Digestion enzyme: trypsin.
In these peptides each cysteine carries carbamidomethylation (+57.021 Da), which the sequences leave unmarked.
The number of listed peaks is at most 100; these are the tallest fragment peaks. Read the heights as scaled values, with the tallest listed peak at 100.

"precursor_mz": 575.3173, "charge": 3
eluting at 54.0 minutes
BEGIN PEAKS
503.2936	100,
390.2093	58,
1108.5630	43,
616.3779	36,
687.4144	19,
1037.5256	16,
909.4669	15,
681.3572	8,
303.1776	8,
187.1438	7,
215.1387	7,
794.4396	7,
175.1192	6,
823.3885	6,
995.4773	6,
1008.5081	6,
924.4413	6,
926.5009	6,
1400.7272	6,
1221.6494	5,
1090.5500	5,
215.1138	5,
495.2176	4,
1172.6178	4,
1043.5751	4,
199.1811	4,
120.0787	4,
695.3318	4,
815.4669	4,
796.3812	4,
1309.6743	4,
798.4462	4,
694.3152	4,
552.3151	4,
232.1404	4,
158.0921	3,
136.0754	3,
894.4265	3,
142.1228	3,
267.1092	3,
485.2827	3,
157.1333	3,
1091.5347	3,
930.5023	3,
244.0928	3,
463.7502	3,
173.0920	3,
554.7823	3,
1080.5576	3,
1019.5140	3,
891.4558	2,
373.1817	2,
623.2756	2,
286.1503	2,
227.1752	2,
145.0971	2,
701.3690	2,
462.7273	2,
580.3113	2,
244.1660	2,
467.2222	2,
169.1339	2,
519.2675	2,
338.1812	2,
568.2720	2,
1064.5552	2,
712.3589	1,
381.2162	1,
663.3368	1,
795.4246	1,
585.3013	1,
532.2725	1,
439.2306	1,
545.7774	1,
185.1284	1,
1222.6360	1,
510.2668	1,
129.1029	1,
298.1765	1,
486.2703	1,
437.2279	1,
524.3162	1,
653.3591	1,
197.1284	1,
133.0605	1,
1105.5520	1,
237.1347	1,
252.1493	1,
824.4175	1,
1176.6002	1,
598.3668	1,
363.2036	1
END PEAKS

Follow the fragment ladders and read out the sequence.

The 3+ precursor at m/z 575.3173 corresponds to a neutral mass of 1722.930 Da.

y-ion ladder, read starting at the C-terminus, from H2O plus a proton (19.018):
y1 175.1192: +156.1014 = R
y2 232.1404: +57.0212 = G
y3 303.1776: +71.0372 = A
y4 390.2093: +87.0317 = S
y5 503.2936: +113.0843 = L/I
y6 616.3779: +113.0843 = L/I
y7 687.4144: +71.0365 = A
y8 815.4669: +128.0525 = Q
y9 930.5023: +115.0354 = D
y10 1043.5751: +113.0728 = L/I
y11 1172.6178: +129.0427 = E
y12 1309.6743: +137.0565 = H
End of the y ladder to MH+: 414.26 = an unassigned stretch

The b series goes from the N-terminus, and its starting value is a proton (1.007):
b2 215.1387: +214.1314 = a gap consistent with L/I + T
b ion 552.3151: +337.1764 = an unassigned stretch
b ion 681.3572: +129.0421 = E
b ion 794.4396: +113.0824 = L/I
b ion 909.4669: +115.0273 = D
b ion 1037.5256: +128.0587 = Q
b ion 1108.5630: +71.0374 = A
b ion 1221.6494: +113.0864 = L/I

From b 215.1387, y 1309.6743 and the neutral mass: 200.13 = a gap consistent with L/I + S, or T + V

What the steps support is [gap 214.1314][gap 200.13]HELDQALLSAGR; they leave the rest open. Mass does not tell L from I, so L stands for either.

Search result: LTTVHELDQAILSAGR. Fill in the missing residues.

Gap 214.1314 -> LT (214.132)
Gap 200.13 -> TV (200.116)
The peptide's calculated mass is 1722.926 Da.

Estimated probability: 0.99
Ions assigned:
157.1333	int AI-CO
158.0921	y1-NH3+
175.1192	y1+
185.1284	int AI
187.1438	a2+
197.1284	b2-H2O+
199.1811	int IL-CO
215.1138	y2-NH3+
215.1387	b2+
227.1752	int IL
232.1404	y2+
237.1347	int VH
244.0928	int DQ
252.1493	y5++
267.1092	int HE
286.1503	y3-NH3+
298.1765	b3-H2O+
303.1776	y3+
338.1812	int TVH
373.1817	y4-NH3+
390.2093	y4+
439.2306	int TTVH
467.2222	int TVHE
485.2827	y5-H2O+
486.2703	y5-NH3+
495.2176	int HELD
503.2936	y5+
510.2668	b9-H2O++
519.2675	b9++
524.3162	a5+
545.7774	b10-H2O++
552.3151	b5+
554.7823	b10++
598.3668	y6-H2O+
616.3779	y6+
653.3591	a6+
681.3572	b6+
687.4144	y7+
794.4396	b7+
798.4462	y8-NH3+
815.4669	y8+
891.4558	b8-H2O+
909.4669	b8+
930.5023	y9+
1019.5140	b9-H2O+
1037.5256	b9+
1043.5751	y10+
1090.5500	b10-H2O+
1091.5347	b10-NH3+
1108.5630	b10+
1172.6178	y11+
1221.6494	b11+
1309.6743	y12+